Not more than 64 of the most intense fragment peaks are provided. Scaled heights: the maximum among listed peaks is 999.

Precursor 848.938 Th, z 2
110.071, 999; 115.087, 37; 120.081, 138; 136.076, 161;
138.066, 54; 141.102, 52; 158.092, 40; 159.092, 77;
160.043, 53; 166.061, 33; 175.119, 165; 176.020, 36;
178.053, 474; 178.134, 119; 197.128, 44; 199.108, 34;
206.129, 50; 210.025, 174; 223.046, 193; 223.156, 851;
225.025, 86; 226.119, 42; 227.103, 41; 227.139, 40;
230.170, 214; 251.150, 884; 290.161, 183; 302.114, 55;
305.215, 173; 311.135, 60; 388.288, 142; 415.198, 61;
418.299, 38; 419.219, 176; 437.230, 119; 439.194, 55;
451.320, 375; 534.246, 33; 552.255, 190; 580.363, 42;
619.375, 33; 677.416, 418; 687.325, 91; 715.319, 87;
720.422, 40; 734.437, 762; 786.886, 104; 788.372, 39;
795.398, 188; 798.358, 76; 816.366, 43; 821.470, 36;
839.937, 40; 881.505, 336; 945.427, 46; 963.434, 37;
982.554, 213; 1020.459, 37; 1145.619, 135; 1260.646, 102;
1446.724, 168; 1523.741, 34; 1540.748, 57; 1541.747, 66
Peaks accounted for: 451.32 is y1 +K(+304.21); 580.36 is y2 +E; 677.42 is y3 +P; 734.44 is y4 +G; 881.51 is y5 +F; 982.55 is y6 +T; 1145.62 is y7 +Y; 1260.65 is y8 +D; 1446.72 is y9 +W; 251.15 is b2 +HL; 437.23 is b3 +W; 552.26 is b4 +D; 715.32 is b5 +Y; 816.37 is b6 +T; 963.43 is b7 +F; 1020.46 is b8 +G; 419.22 is b3-H2O; 534.25 is b4-H2O; 798.36 is b6-H2O; 945.43 is b7-H2O; 223.16 is a2; 687.33 is a5; 788.37 is a6; 839.94 is precursor-H2O^2+; 199.11 is internal-PE-CO; 227.10 is internal-PE; 302.11 is internal-WD; 415.20 is internal-LWD; 110.07 is immonium H; 120.08 is immonium F; 136.08 is immonium Y; 159.09 is immonium W; 305.22 is tag ion
Leading candidate: HLWDYTFGPEK(+304.21) - 0.99
Elemental formula: C75[13C]7H114N16[15N]2O21; Explained intensity: 71%; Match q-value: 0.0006; Order not fixed by the main ion series: H1-L2

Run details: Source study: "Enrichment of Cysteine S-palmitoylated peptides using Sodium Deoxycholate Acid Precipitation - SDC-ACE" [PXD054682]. The study covers Acyrthosiphon pisum and Mus musculus. Sample conditions: material: tissue membrane protein fraction (pooled TMT mix of six tissues); tmt channels: kidney, heart, brain, liver, brown adipose tissue, white adipose tissue (2 replicates each), tissue mixture; extract: SDC-ACE enriched de-palmitoylated peptides; method: TMTpro labelling, high pH RP fractionation, Orbitrap Exploris 480, HCD; fraction: high pH fraction 04. Proteolysis was carried out with trypsin. Tandem mass spectra were obtained by HCD.